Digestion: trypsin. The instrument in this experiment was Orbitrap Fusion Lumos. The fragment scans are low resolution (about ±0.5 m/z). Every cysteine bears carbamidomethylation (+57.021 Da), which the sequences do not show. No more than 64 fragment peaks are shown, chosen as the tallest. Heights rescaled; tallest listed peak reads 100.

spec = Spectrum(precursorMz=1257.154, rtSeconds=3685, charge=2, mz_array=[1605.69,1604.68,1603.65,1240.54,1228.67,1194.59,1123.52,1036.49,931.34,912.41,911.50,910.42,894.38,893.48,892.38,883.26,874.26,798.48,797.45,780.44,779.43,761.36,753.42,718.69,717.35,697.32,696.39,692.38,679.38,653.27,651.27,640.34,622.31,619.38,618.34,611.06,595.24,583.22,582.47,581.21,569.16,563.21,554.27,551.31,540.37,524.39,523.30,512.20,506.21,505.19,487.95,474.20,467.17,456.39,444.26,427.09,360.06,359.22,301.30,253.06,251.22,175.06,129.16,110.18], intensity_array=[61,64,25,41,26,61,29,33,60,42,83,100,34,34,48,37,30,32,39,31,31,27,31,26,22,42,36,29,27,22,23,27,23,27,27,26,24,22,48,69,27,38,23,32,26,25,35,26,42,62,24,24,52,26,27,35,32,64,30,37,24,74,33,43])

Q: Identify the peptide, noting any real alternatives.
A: KTTLHDTIPDYALIGTNNADIAR
Confidence: high, 99%

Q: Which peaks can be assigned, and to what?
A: 110.18 H immonium, 175.06 y1, 359.22 y3, 444.26 b4, 474.20 y4, 563.21 b5-H2O, 581.21 b5, 679.38 b6-NH3, 696.39 b6, 779.43 b7-H2O, 797.45 b7, 874.26 y8, 892.38 b8-H2O, 893.48 b8-H2O M+1, 910.42 b8, 931.34 y9, 1228.67 y12, 1603.65 y15

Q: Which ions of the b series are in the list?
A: b4, b5, b6, b7 and b8.

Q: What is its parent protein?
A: Putative virion structural protein 21 (SPN3US_0203, G5DEU6), residues 365 to 387.